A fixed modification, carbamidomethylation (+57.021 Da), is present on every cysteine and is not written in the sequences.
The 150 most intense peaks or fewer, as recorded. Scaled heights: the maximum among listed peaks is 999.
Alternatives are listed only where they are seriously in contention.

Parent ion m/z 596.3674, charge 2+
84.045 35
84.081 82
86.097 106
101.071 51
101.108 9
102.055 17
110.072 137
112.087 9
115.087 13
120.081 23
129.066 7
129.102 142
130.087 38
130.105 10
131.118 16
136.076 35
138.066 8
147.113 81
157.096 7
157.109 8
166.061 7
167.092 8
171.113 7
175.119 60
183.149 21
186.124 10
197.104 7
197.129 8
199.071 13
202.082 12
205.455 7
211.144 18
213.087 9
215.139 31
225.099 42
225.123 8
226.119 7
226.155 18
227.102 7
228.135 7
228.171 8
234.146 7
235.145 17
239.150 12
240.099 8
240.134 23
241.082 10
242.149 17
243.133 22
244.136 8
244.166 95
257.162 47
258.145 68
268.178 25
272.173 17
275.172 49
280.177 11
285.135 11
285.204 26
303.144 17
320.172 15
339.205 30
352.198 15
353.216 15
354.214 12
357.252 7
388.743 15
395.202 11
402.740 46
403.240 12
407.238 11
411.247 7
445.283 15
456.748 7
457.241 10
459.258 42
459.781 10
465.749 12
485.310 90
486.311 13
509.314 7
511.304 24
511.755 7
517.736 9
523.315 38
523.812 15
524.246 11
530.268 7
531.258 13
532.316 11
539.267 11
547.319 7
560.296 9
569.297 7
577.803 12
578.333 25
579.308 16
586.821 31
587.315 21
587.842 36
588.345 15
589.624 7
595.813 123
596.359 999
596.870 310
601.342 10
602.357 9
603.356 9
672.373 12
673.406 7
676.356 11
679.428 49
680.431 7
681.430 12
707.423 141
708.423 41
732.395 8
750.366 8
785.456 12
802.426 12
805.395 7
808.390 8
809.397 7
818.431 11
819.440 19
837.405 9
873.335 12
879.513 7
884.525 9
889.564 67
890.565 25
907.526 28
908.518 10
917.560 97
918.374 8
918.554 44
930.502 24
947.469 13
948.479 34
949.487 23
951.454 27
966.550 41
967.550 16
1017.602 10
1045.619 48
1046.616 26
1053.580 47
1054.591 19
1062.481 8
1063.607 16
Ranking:
1. KRPEPVPIQK, probability 99%
PTMs: none
Species: Homo sapiens
Neutral mass: 1190.720 Da
Order not fixed by the main ion series: P3-E4, P5-V6
Fragment ions:
mz,ion
84.045,immonium E-H2O
84.081,immonium K-NH3
86.097,immonium L/I
101.071,immonium Q
101.108,a1
102.055,immonium E
112.087,immonium R-NH3
129.102,y1-H2O
130.087,y1-NH3
130.105,y1-H2O iso1
147.113,y1
257.162,y2-H2O
258.145,y2-NH3
268.178,b2-NH3
275.172,y2
285.204,b2
339.205,int(PIQ)
354.214,b6^2
402.740,b7^2
403.240,b7^2 iso1
485.310,y4
486.311,y4 iso1
511.304,b4
523.315,b9^2
523.812,b9^2 iso1
532.316,y9^2
679.428,a6
680.431,a6 iso1
681.430,y6
707.423,b6
708.423,b6 iso1
889.564,a8
890.565,a8 iso1
907.526,y8
917.560,b8
1045.619,b9
1046.616,b9 iso1

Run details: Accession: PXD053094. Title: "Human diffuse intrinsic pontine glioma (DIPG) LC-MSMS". Sample source (organism): Homo sapiens. Sample details: material: anti-Flag immunoprecipitate from whole-cell lysate; extract: Flag affinity pull-down, SDS-PAGE gel bands. Proteins were proteolysed with trypsin. Instrument and fragmentation method: Q Exactive HF, HCD.